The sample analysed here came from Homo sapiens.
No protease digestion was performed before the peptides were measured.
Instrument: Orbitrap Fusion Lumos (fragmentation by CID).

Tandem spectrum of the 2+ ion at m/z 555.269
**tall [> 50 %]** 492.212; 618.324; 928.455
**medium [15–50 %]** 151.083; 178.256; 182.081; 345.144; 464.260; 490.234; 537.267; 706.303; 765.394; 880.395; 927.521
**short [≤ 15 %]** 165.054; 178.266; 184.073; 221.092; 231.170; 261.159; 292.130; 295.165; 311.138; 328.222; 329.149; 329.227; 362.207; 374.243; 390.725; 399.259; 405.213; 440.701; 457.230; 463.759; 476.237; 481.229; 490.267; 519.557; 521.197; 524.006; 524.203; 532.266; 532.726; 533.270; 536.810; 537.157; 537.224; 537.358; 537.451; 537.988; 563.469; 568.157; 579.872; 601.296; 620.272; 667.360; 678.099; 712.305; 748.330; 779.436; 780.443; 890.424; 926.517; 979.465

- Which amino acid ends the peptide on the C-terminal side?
  Y (tyrosine).

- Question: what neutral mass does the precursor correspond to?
  First m/z − 1.00728, then × 2: 1108.523 Da.

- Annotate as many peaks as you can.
  b6+ (618.324), y3+ (492.212), b8+ (928.455), y2+ (345.144), b7+ (765.394), y1+ (182.081), y5+ (620.272), b4+ (490.267), internal FY (311.138), y6+ (748.330), b6-NH3+ (601.296), b3+ (362.207), internal YQ (292.130)

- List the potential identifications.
  VVYQGAFYY
Confidence: very high
Lower-ranked matches: none found

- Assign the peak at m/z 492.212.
  m/z 492.212 is labelled y3+, which refers to the last 3 residues (FYY), charge 1+.

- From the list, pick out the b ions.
  b3, b4, b6, b7 and b8.

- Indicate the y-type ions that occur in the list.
  y1, y2, y3, y5 and y6.

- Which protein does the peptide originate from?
  Olfactomedin-like protein 2A (OLFML2A, Q68BL7), residues 470 to 478.